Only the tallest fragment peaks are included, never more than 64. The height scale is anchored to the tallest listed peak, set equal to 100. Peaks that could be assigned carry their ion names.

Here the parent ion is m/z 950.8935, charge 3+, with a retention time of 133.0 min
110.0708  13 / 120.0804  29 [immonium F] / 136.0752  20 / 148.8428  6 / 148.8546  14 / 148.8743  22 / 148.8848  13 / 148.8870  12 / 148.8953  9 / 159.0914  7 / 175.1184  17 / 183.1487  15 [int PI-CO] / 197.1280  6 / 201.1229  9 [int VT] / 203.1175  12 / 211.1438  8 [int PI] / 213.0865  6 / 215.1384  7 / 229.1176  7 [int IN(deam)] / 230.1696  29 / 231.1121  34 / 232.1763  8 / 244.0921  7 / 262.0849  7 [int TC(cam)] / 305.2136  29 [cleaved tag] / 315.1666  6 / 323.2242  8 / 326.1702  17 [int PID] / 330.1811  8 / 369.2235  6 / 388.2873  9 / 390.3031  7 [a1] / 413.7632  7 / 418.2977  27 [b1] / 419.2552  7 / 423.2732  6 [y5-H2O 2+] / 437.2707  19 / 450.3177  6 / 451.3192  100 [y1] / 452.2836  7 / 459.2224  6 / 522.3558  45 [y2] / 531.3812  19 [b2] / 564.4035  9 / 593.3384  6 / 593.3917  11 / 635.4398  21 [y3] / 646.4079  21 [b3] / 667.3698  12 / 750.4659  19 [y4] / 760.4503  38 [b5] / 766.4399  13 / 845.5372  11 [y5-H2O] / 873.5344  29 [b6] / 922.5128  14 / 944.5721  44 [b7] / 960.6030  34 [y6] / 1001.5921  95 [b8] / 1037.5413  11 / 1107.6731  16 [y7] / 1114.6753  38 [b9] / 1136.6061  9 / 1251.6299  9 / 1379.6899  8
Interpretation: (tmtpro)-LIN(deam)GGIAGLIGVTC(cam)VFPIDLAK(tmtpro)
Confidence in the match: 99%
Other candidates: none found
Molecular formula: C119[13C]14H222N26[15N]4O35S
Calculated mass: 2849.6586 Da
Intensity explained: 61%
Backbone bonds with an ion: 14 of 21
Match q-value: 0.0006
From protein: Mitochondrial glutamate carrier 1 (Slc25a22, Q9D6M3)
Taxon: Mus musculus
Measured neutral mass: 2849.659 Da

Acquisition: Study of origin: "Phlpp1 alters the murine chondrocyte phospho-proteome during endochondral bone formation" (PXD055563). The biological material was derived from Mus musculus. The sample: material: chondrocytes; extract: total protein (unenriched); fraction: 12. For digestion, trypsin was used. MS instrument: Orbitrap Fusion Lumos.